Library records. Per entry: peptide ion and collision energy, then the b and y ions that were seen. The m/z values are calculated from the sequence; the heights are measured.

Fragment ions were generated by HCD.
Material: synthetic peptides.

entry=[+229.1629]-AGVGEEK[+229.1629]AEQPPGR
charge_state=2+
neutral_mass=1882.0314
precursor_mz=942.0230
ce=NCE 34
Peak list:
175.119 | 24.0 y1
301.207 | 26.0 b1
329.193 | 8.0 y3
358.229 | 16.0 b2
426.246 | 100.0 y4
457.297 | 31.0 b3
554.305 | 62.0 y5
556.325 | 14.0 y8^2
620.846 | 14.0 y9^2
643.361 | 15.0 b5
665.374 | 8.0 b9^2
729.404 | 34.0 b10^2
754.384 | 13.0 y7
772.404 | 21.0 b6
777.930 | 11.0 b11^2
791.923 | 15.0 y13^2
1111.642 | 9.0 y8
1200.699 | 10.0 b8
1329.741 | 18.0 b9
1426.749 | 9.0 y11
1457.800 | 20.0 b10

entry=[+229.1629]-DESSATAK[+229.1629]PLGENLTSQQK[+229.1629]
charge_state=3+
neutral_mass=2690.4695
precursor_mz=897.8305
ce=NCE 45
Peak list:
345.197 | 100.0 b1
376.276 | 86.0 y1
474.240 | 61.0 b2
504.334 | 40.0 y2
561.272 | 41.0 b3
624.845 | 29.0 b8^2
632.393 | 15.0 y3
648.304 | 56.0 b4
673.878 | 7.0 y10^2
719.341 | 40.0 b5
820.389 | 57.0 b6
822.946 | 6.0 b12^2
879.967 | 10.0 b13^2
891.426 | 43.0 b7
933.557 | 8.0 y6
1047.600 | 11.0 y7
1094.578 | 15.0 b17^2
1233.664 | 10.0 y9
1248.684 | 8.0 b8
1443.800 | 8.0 y11

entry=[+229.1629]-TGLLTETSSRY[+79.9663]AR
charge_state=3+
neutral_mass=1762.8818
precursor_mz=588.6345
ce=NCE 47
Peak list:
175.119 | 40.0 y1
246.156 | 9.0 y2
323.147 | 2.0 y4^2
331.218 | 15.0 b1
366.663 | 4.0 y5^2
388.239 | 66.0 b2
410.179 | 4.0 y6^2
460.703 | 10.0 y7^2
489.186 | 13.0 y3
501.323 | 100.0 b3
525.224 | 1.0 y8^2
575.748 | 3.0 y9^2
614.407 | 30.0 b4
632.290 | 1.0 y10^2
638.359 | 1.0 b10^2
715.455 | 7.0 b5
717.343 | 1.0 y12^2
732.319 | 1.0 y5
819.351 | 1.0 y6
844.498 | 3.0 b6
920.399 | 2.0 y7
1150.489 | 1.0 y9

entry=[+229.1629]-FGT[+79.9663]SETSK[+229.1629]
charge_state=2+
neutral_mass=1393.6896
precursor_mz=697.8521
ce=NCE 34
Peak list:
376.276 | 40.0 y1
377.239 | 43.0 b1
434.260 | 28.0 b2
463.308 | 24.0 y2
564.355 | 45.0 y3
615.274 | 7.0 b3
693.398 | 17.0 y4
780.430 | 100.0 y5
831.349 | 8.0 b5

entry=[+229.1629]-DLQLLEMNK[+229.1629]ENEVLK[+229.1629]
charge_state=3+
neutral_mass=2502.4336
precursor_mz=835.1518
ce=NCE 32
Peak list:
345.197 | 82.6 b1
376.276 | 87.0 y1
458.281 | 56.5 b2
489.360 | 65.2 y2
586.340 | 71.7 b3
588.428 | 45.7 y3
659.411 | 32.6 y7^2
699.424 | 60.9 b4
716.432 | 41.3 y8^2
717.471 | 30.4 y4
772.450 | 58.7 b9^2
781.952 | 91.3 y9^2
812.508 | 54.3 b5
831.514 | 58.7 y5
836.971 | 78.3 b10^2
846.474 | 71.7 y10^2
893.992 | 37.0 b11^2
903.016 | 80.4 y11^2
941.551 | 63.0 b6
958.514 | 100.0 b12^2
959.558 | 91.3 y12^2
960.556 | 52.2 y6
1008.048 | 65.2 b13^2
1023.587 | 67.4 y13^2
1064.590 | 65.2 b14^2
1072.591 | 17.4 b7
1080.129 | 73.9 y14^2
1186.634 | 13.0 b8

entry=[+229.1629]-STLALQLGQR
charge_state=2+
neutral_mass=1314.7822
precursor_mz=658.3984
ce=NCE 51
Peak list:
175.119 | 54.0 y1
303.178 | 5.0 y2
317.202 | 33.0 b1
360.199 | 8.0 y3
418.250 | 64.0 b2
473.283 | 6.0 y4
531.334 | 82.0 b3
602.371 | 100.0 b4
714.426 | 3.0 y6
715.455 | 16.0 b5
785.463 | 3.0 y7
843.514 | 5.0 b6
898.547 | 2.0 y8
999.595 | 2.0 y9

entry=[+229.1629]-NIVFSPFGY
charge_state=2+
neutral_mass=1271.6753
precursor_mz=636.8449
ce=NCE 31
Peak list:
182.081 | 18.0 y1
239.103 | 18.0 y2
344.213 | 7.0 b1
386.171 | 4.0 y3
457.297 | 25.0 b2
483.224 | 23.0 y4
556.366 | 51.0 b3
570.256 | 5.0 y5
703.434 | 54.0 b4
790.466 | 100.0 b5
887.519 | 1.0 b6
1034.587 | 20.0 b7
1091.609 | 10.0 b8

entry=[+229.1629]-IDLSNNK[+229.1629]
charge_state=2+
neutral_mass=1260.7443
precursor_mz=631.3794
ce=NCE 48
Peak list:
343.254 | 25.0 b1
376.276 | 28.0 y1
458.281 | 100.0 b2
490.319 | 28.0 y2
571.365 | 12.0 b3
604.362 | 7.0 y3
658.397 | 9.0 b4
691.394 | 5.0 y4
772.440 | 4.0 b5
804.478 | 5.0 y5
886.483 | 2.0 b6
919.505 | 3.0 y6

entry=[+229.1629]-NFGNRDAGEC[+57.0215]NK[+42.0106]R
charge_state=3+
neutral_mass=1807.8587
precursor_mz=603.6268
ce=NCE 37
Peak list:
175.119 | 94.0 y1
310.153 | 7.0 y4^2
344.213 | 54.0 b1
345.224 | 25.0 y2
403.185 | 5.0 y6^2
409.727 | 36.0 b5^2
438.703 | 3.0 y7^2
459.267 | 18.0 y3
467.241 | 100.0 b6^2
491.282 | 35.0 b2
502.759 | 12.0 b7^2
531.270 | 21.0 b8^2
548.303 | 39.0 b3
574.267 | 6.0 y9^2
595.791 | 77.0 b9^2
619.298 | 75.0 y4
631.289 | 6.0 y10^2
659.799 | 14.0 y11^2
662.346 | 30.0 b4
675.807 | 21.0 b10^2
732.828 | 46.0 b11^2
733.334 | 67.0 y12^2
748.341 | 15.0 y5
805.362 | 56.0 y6
817.881 | 35.0 b12^2
876.399 | 54.0 y7
991.426 | 27.0 y8

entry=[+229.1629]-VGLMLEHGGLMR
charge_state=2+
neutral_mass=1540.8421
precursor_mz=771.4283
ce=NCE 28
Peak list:
175.119 | 45.0 y1
329.239 | 68.0 b1
386.260 | 21.0 b2
499.344 | 34.0 b3
533.286 | 18.0 y5
562.310 | 14.0 b9^2
607.313 | 8.0 y11^2
618.852 | 50.0 b10^2
630.385 | 41.0 b4
670.345 | 100.0 y6
684.372 | 11.0 b11^2
743.469 | 15.0 b5
799.388 | 23.0 y7
872.511 | 86.0 b6
912.472 | 30.0 y8
1009.570 | 11.0 b7
1043.512 | 28.0 y9
1156.597 | 9.0 y10
1213.618 | 85.0 y11
1367.738 | 23.0 b11

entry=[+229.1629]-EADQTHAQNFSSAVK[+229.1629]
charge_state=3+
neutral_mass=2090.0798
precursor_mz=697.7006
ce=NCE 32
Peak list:
359.213 | 5.0 b1
376.276 | 67.0 y1
430.250 | 3.0 b2
456.225 | 100.0 b6^2
475.344 | 41.0 y2
491.743 | 78.0 b7^2
545.277 | 38.0 b3
546.381 | 38.0 y3
555.773 | 70.0 b8^2
612.794 | 89.0 b9^2
633.413 | 57.0 y4
659.359 | 14.0 y10^2
673.335 | 32.0 b4
686.328 | 61.0 b10^2
720.445 | 100.0 y5
729.844 | 16.0 b11^2
773.360 | 8.0 b12^2
774.383 | 78.0 b5
808.879 | 6.0 b13^2
858.413 | 8.0 b14^2
867.514 | 47.0 y6
911.442 | 27.0 b6
981.557 | 61.0 y7
1109.615 | 33.0 y8
1180.652 | 25.0 y9